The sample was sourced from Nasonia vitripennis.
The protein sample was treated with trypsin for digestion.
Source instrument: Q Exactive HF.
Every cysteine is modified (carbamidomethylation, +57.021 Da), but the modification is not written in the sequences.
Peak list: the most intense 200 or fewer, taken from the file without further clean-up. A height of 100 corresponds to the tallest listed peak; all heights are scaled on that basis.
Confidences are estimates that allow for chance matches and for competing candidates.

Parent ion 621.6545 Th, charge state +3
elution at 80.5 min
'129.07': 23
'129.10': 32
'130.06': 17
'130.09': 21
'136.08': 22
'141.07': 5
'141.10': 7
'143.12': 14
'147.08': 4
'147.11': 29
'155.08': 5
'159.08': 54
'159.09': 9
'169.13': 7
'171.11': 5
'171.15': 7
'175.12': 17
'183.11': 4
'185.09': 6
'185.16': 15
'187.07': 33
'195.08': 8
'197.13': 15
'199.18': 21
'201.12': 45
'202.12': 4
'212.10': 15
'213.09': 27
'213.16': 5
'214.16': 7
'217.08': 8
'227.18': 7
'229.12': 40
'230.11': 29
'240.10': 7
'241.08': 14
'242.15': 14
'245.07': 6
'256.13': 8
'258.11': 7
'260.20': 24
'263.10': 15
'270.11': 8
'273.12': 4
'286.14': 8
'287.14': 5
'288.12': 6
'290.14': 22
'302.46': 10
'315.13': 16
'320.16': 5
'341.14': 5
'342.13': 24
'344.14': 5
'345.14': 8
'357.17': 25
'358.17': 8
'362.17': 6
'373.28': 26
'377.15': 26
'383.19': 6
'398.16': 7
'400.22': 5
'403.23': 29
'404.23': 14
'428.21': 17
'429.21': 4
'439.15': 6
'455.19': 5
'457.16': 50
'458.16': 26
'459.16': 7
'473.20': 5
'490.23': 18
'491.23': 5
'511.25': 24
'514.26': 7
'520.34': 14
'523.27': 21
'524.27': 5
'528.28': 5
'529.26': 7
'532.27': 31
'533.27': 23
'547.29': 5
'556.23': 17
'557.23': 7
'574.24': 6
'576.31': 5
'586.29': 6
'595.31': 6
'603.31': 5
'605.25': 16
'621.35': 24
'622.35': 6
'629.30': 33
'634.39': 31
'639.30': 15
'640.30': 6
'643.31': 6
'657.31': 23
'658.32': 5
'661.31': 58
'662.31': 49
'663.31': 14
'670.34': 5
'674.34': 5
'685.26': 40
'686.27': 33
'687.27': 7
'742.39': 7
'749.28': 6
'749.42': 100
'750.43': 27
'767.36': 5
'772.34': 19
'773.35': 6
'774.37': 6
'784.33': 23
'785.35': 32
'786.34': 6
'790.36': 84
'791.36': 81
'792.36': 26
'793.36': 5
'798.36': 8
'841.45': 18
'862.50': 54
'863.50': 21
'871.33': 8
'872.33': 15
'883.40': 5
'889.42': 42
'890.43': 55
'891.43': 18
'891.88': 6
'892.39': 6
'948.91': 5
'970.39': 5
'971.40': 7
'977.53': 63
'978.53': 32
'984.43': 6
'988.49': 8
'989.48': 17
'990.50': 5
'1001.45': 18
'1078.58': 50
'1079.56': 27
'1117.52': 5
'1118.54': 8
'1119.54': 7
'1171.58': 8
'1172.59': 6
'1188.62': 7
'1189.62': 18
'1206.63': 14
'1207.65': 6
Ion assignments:
b2: 129.07
y1-18: 129.10
y1-17: 130.09
y1: 147.11
a3: 214.16
b3: 242.15
y2: 260.20
int(GID): 286.14
int(DID): 344.14
int(QTD): 345.14
b4: 357.17
int(TQQ): 358.17
y3: 373.28
int(DNF): 377.15
b5: 428.21
b5 M+1: 429.21
int(QQTD): 473.20
int(IDNF): 490.23
int(IDNF) M+1: 491.23
b6-18: 511.25
y4: 520.34
b6: 529.26
y10-17^2: 595.31
y5: 634.39
b7-18: 639.30
b7-18 M+1: 640.30
b7: 657.31
b7 M+1: 658.32
y6: 749.42
b8-18: 767.36
y7: 862.50
y7 M+1: 863.50
y8: 977.53
y8 M+1: 978.53
b10-17: 984.43
b10: 1001.45
y9: 1078.58
y10-18: 1188.62
y10-17: 1189.62
y10: 1206.63
Candidate sequences:
1) AGIDATQQTDIDNFLLK, probability 99%
Mods: none
Mass error: -0.3 ppm
Bonds covered: 15 of 16
Precursor neutral mass: 1861.942 Da
Another precursor seems to contribute: DAPDEDVEVVEEELRD/3 at m/z 620.28, with b2 187.07, y2 290.14, y3 403.23, y4 532.27, y5 661.31, y6 790.36, b8 871.33, y7 889.42, y8 988.49